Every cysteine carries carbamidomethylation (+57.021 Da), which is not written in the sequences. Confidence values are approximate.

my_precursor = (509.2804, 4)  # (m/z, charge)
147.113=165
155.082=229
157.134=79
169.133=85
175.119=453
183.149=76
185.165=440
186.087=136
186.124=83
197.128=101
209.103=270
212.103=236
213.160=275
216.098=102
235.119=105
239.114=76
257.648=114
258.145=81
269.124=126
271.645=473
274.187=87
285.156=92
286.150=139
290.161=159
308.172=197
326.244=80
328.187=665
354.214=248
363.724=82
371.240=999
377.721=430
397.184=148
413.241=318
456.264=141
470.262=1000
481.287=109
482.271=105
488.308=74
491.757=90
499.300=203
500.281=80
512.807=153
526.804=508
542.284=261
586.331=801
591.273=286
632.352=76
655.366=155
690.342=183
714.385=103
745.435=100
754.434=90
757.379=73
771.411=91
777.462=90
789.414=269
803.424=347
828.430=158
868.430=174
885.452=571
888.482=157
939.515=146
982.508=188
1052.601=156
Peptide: HAVPHLVANLPGGGQSQPVR
Probability correct: 0.99
Modifications: none | Matched intensity: 80% | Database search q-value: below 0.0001 | Residues the ladder does not order: H1-A2, P4-H5
Matched peaks: internal-PG 155.082, internal-VP-CO 169.133, y1 175.119, internal-LV-CO 185.165, internal-AN 186.087, y3^2 186.124, internal-VP 197.128, b2 209.103, internal-PGG 212.103, internal-LV 213.160, internal-QS 216.098, internal-PH 235.119, internal-PGGG 269.124, b5^2 271.645, y2 274.187, y5-NH3^2 285.156, b3-H2O 290.161, b3 308.172, b6^2 328.187, y3-NH3 354.214, y3 371.240, b7^2 377.721, internal-PGGGQ 397.184, b8^2 413.241, b9^2 470.262, y4-H2O 481.287, y4-NH3 482.271, y10^2 491.757, y4 499.300, b10^2 526.804, b5 542.284, y5 586.331, b13^2 632.352, b6 655.366, y6 714.385, b7 754.434, y7 771.411, y8 828.430, y9-NH3 868.430, y9 885.452, b9 939.515, y10 982.508, b10 1052.601

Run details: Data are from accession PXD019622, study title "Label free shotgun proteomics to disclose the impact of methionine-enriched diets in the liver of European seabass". The origin of the sample is Dicentrarchus labrax. European seabass juveniles were fed plant-based diets with four dietary methionine levels (0.77%, 1%, 1.36% and 1.66% w/w; 1% is the reference diet) for 85 days in triplicate tanks. Liver proteomes of three fish per tank (nine per diet) were compared by label-free shotgun proteomics to assess the hepatic response to methionine supplementation. Conditions of this sample: material: liver; time: 85 days of feeding. enzyme=trypsin. Source instrument: Q Exactive.